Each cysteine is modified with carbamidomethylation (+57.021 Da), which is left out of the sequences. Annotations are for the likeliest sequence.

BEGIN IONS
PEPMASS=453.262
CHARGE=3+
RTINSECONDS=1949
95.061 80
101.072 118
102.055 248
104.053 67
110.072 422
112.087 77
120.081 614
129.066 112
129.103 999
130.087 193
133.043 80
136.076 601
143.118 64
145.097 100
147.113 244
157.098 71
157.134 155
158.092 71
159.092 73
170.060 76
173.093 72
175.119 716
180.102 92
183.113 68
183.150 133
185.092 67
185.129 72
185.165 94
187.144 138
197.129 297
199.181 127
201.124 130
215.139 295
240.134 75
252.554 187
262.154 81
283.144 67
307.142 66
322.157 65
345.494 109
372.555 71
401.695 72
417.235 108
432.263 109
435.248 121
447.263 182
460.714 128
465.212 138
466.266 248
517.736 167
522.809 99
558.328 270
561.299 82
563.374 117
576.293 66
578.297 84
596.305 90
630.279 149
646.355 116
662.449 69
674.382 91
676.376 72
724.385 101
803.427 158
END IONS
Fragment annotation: 175.119 [y1] | 432.263 [y3] | 561.299 [y4] | 674.382 [y5] | 803.427 [y6] | 466.266 [y7++] | 522.809 [y8++] | 558.328 [y9++] | 372.555 [y9+++] | 158.092 [y1-NH3] | 102.055 [a1] | 215.139 [a2] | 447.263 [prec-H2O+++] | 112.087 [R-NH3 immonium]
Peptide candidates:
1. EIALKELEKER (confidence 99%)
Modified residues: none
Molecular formula: C59H104N16O20
Calculated mass: 1356.7613 Da
Matched intensity: 26%
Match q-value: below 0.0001
Protein: Butyrophilin subfamily 2 member A1 (BTN2A1, Q7KYR7)
Position in protein: 291-301
Order not shown by the fragments: E1-I2, K9-E10

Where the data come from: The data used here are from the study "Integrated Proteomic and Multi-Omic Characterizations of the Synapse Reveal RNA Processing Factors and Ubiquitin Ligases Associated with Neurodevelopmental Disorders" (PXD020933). Organisms in this study: Homo sapiens and Mus musculus. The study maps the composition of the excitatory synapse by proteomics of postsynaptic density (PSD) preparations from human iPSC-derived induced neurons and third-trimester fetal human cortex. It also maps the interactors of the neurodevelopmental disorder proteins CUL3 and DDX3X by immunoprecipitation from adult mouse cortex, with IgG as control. Recorded for this sample: strain: hiPSC-derived induced neurons; material: induced neurons; time: 3 weeks; extract: postsynaptic density fraction. Protease: trypsin. The spectra come from Q Exactive, and fragmentation was by HCD.